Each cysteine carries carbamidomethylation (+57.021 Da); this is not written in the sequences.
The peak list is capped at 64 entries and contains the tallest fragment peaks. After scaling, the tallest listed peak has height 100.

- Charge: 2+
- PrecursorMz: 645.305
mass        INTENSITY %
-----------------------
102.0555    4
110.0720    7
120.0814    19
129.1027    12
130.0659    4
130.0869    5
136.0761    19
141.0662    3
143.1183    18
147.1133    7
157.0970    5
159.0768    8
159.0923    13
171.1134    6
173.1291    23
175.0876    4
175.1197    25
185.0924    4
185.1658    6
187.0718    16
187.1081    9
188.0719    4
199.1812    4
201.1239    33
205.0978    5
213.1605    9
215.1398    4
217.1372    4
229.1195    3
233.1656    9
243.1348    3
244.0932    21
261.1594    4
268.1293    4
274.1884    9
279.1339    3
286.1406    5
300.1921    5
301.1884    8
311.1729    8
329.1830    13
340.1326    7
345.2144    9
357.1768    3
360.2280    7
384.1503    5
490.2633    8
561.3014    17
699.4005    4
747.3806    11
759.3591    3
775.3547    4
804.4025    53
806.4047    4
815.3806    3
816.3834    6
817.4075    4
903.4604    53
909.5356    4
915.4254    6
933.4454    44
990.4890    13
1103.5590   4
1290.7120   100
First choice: GEGIEGWASEVR
Reliability: 90%
Chemical formula: C55H84N16O20
Explained intensity: 33%
Bond coverage: 9 of 11
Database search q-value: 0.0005
Protein: non-specific serine/threonine protein kinase (SMACR_01589, A0A8S8ZWW1)
Order not shown by the fragments: G1-E2, S9-E10
Peaks accounted for: 175.1197 y1+ | 274.1884 y2+ | 490.2633 y4+ | 561.3014 y5+ | 747.3806 y6+ | 804.4025 y7+ | 933.4454 y8+ | 1103.5590 y10+ | 187.0718 b2+ | 244.0932 b3+ | 357.1768 b4+ | 159.0768 a2+ | 329.1830 a4+ | 102.0555 Imm-E | 159.0923 Imm-W

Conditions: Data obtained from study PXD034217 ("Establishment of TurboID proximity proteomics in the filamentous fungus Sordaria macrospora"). Organism: Sordaria macrospora. Experimental condition: material: mycelium; medium: Sordaria Westergaard's medium with 50 nM biotin and 40 mg/L arginine; time: 4 days growth; treatment: biotin boost 10 µM, 30 min; extract: biotin affinity purification (Strep-Tactin). Proteins were cut into peptides with trypsin. Acquisition was done on Q Exactive HF. Fragment m/z values are singly charged equivalents where a charge could be assigned, and as recorded otherwise.